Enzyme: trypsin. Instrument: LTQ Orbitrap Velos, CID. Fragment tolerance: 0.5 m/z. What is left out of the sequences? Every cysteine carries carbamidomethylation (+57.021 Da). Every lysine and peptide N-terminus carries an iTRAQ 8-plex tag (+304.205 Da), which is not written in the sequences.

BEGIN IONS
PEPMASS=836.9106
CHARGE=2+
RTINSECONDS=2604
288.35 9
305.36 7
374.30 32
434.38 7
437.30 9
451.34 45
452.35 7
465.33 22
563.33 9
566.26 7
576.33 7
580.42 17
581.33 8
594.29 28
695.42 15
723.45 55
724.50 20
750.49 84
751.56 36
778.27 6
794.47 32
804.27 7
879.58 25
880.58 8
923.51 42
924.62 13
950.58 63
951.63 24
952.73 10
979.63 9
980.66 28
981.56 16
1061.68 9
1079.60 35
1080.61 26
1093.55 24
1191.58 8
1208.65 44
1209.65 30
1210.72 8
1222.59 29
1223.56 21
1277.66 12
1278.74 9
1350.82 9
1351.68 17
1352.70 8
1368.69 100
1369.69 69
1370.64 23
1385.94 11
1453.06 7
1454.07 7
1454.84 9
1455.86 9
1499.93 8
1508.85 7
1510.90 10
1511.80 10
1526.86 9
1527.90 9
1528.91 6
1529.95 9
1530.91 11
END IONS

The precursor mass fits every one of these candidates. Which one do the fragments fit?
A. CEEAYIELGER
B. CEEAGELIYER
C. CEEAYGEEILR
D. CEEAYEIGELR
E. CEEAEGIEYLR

Selected: E, CEEAEGIEYLR. Ion types: b and y; matched: 9 for A, 12 for B, 10 for C, 10 for D and 17 for E.

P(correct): 99%
Peak assignments: 288.35 y2, 451.34 y3, 580.42 y4, 750.49 y6, 879.58 y7, 950.58 y8, 1079.60 y9, 1208.65 y10, 465.33 b1, 594.29 b2, 723.45 b3, 794.47 b4, 923.51 b5, 980.66 b6, 1093.55 b7, 1222.59 b8, 434.38 y3-NH3, 563.33 y4-NH3, 1061.68 y9-H2O, 1191.58 y10-NH3, 576.33 b2-H2O, 437.30 a1, 566.26 a2, 695.42 a3, 452.35 y3 iso1, 581.33 y4 iso1, 724.50 b3 iso1, 751.56 y6 iso1, 880.58 y7 iso1, 924.62 b5 iso1, 951.63 y8 iso1, 981.56 b6 iso1, 1080.61 y9 iso1, 1209.65 y10 iso1, 1223.56 b8 iso1